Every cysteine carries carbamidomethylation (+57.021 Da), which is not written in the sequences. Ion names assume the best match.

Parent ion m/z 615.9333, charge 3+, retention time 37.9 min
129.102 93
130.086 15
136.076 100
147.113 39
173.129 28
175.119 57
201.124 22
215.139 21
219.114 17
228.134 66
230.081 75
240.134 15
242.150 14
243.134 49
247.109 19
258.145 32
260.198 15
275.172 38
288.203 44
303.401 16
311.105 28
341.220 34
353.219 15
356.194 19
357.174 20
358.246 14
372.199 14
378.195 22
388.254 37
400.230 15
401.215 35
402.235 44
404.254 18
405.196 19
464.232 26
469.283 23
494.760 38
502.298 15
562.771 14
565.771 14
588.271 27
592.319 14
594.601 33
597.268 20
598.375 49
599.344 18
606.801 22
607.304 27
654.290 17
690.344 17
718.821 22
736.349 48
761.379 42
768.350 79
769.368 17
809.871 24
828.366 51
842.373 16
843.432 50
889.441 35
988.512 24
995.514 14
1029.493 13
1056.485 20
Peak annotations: imm. Y 136.076, y(1) 175.119, b(2)-CH4SO 247.109, b(2) 311.105, y(6)++ 378.195, y(4)-CH4SO 400.230, y(4) 464.232, y(10)-H2O++ 588.271, y(5) 592.319, precursor-CH4SO+++ 594.601, y(10)++ 597.268, y(11)++ 654.290, y(12)++ 718.821, y(13)-CH4SO++ 736.349, y(13)++ 768.350, y(9) 1056.485
Putative peptide: YM(ox)VENHGEDYKAM(ox)AR
Reliability: very strong, 99%
Not ruled out: none in contention
Mass error: -2.2 ppm; Intensity explained: 28%; Bond coverage: 9 of 14; Protein match: Nucleolar protein 16 (NOP16, Q9Y3C1); Location: 121-135; Organism: Homo sapiens; Stretches of unproven order: Y1-M2, G7-D9, A12-A14

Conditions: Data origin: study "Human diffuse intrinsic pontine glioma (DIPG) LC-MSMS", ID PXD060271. Derived from Homo sapiens. Sample conditions: material: cells; extract: anti-Flag immunoprecipitation. Digestion: trypsin. Tandem mass spectra were obtained on Q Exactive HF by means of HCD fragmentation.